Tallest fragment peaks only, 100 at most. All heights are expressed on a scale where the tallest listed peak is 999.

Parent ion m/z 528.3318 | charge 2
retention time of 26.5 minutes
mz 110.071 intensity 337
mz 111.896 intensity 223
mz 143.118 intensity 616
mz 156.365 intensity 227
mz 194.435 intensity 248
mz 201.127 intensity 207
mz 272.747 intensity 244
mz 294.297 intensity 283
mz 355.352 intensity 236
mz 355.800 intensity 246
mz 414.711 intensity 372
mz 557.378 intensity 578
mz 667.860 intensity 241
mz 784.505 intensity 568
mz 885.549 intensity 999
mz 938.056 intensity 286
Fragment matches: 557.378 = y5 | 784.505 = y8 +GGL | 885.549 = y9 +T | 143.118 = a2
Proposed peptides: {"AVTGGLGLIVR": "high"}
Chemical formula: C47H86N14O13
Error: -0.8 ppm
Intensity explained: 47%
Bonds covered: 3 of 10

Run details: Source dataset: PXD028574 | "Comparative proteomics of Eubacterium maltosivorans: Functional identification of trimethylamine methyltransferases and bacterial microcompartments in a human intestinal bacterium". The sample is from Eubacterium maltosivorans. Experimental condition: material: cells; medium: basal medium with 2.5 g/L peptone and 2.5 g/L yeast extract; treatment: carnitine; dose: 20 mM; time: late exponential phase. Enzymatic digestion was performed using trypsin. These are HCD spectra acquired on Orbitrap Exploris 480.